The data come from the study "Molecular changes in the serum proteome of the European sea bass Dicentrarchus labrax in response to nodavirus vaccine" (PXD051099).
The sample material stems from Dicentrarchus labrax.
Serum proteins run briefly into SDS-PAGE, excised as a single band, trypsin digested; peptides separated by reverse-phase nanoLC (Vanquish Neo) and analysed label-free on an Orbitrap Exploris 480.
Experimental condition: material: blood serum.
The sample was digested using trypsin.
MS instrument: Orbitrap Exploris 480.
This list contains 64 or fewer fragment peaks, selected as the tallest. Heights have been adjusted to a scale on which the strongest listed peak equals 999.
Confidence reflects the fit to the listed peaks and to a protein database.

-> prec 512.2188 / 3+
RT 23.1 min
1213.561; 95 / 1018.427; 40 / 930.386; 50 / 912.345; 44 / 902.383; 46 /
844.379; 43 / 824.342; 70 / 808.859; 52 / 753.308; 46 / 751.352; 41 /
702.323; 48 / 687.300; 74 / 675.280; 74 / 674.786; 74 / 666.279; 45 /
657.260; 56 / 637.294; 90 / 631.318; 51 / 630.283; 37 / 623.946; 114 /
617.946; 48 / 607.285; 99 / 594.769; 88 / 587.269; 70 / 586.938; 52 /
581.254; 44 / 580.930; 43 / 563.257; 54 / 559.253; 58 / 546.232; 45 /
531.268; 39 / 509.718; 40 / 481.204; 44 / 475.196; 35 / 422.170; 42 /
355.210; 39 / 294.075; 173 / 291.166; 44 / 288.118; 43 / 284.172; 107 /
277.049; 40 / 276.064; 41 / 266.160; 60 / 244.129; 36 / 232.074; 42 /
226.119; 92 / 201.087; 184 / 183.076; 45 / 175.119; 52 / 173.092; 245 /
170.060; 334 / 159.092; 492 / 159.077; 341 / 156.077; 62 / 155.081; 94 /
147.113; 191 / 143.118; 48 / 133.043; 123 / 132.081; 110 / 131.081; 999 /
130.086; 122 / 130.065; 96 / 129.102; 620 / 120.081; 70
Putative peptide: WC(+57.02)AVGHAETTKC(+57.02)D
Match confidence: near certain
Modifications: carbamidomethylation on C2 and carbamidomethylation on C12
Chemical formula: C63H95N19O22S2
Bonds covered: 9 of 12
Measured neutral mass: 1533.635 Da
Specificity: one end was not made by the enzyme
Ions assigned:
1213.561; 95 = n/a / 1018.427; 40 = y9 / 930.386; 50 = n/a / 912.345; 44 = n/a / 902.383; 46 = n/a /
844.379; 43 = n/a / 824.342; 70 = y7 / 808.859; 52 = n/a / 753.308; 46 = y6 / 751.352; 41 = n/a /
702.323; 48 = n/a / 687.300; 74 = n/a / 675.280; 74 = n/a / 674.786; 74 = y12^2 / 666.279; 45 = y12-17^2 /
657.260; 56 = n/a / 637.294; 90 = n/a / 631.318; 51 = n/a / 630.283; 37 = n/a / 623.946; 114 = n/a /
617.946; 48 = n/a / 607.285; 99 = n/a / 594.769; 88 = y11^2 / 587.269; 70 = n/a / 586.938; 52 = n/a /
581.254; 44 = n/a / 580.930; 43 = n/a / 563.257; 54 = n/a / 559.253; 58 = y10^2 / 546.232; 45 = n/a /
531.268; 39 = n/a / 509.718; 40 = y9^2 / 481.204; 44 = y8^2 / 475.196; 35 = n/a / 422.170; 42 = y3 /
355.210; 39 = n/a / 294.075; 173 = y2 / 291.166; 44 = n/a / 288.118; 43 = n/a / 284.172; 107 = n/a /
277.049; 40 = n/a / 276.064; 41 = y2-18 / 266.160; 60 = n/a / 244.129; 36 = n/a / 232.074; 42 = n/a /
226.119; 92 = n/a / 201.087; 184 = n/a / 183.076; 45 = n/a / 175.119; 52 = n/a / 173.092; 245 = n/a /
170.060; 334 = n/a / 159.092; 492 = imm W / 159.077; 341 = n/a / 156.077; 62 = n/a / 155.081; 94 = n/a /
147.113; 191 = n/a / 143.118; 48 = n/a / 133.043; 123 = imm C(cam) / 132.081; 110 = n/a / 131.081; 999 = n/a /
130.086; 122 = n/a / 130.065; 96 = n/a / 129.102; 620 = n/a / 120.081; 70 = n/a